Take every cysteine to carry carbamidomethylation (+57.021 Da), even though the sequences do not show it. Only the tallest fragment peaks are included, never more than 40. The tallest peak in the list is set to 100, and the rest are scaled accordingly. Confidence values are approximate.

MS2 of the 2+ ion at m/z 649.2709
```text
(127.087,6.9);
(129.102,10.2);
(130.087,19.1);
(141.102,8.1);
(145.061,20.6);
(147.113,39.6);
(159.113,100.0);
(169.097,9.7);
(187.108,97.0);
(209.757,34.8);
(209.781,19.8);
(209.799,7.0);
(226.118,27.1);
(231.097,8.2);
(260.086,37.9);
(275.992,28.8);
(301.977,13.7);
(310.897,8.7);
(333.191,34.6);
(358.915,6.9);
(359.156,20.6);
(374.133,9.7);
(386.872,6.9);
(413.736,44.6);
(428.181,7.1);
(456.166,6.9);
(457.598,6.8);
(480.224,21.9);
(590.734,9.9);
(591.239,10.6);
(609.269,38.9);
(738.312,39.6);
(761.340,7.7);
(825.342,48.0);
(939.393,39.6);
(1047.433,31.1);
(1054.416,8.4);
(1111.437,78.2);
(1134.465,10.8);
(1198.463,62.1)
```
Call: VSGDNSEEM(ox)WK
Confidence: almost certain
Modified residues: oxidation on M9; Chemical formula: C53H80N14O22S; Error: -1.5 ppm; Explained intensity: 80%; Source protein: Sulfate adenylyltransferase subunit (AN1_LOCUS22814, A0A654G2Q8); Location: 204-214; Organism: Arabidopsis thaliana; Residues the ladder does not order: none
Assigned peaks: a2 at 159.113 | b2 at 187.108 | y9 at 1111.437 | y10 at 1198.463 | y6 at 825.342 | y1 at 147.113 | y5 at 738.312 | y7 at 939.393 | y4 at 609.269 | SGD internal at 260.086 | y2 at 333.191 | y9-CH4SO at 1047.433 | b3-H2O at 226.118 | y3 at 480.224 | SG internal at 145.061 | b4 at 359.156 | y1-NH3 at 130.087 | y10-CH4SO at 1134.465 | y10-H2O^2+ M+1 at 591.239 | y1-H2O at 129.102 | y10-H2O^2+ at 590.734 | SGDN internal at 374.133 | b2-H2O at 169.097 | y8 at 1054.416 | y6-CH4SO at 761.340 | b5-NH3 at 456.166

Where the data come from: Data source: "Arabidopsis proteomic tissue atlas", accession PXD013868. This sample is of Arabidopsis thaliana origin. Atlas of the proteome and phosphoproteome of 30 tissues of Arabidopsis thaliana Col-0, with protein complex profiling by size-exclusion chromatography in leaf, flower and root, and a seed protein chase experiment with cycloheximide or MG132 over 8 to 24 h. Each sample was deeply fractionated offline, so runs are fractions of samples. Recorded for this sample: strain: Columbia-0; genotype: wild type. Enzyme used for proteolysis: trypsin. Peptides were fragmented with HCD and the spectra were recorded on Q Exactive HF.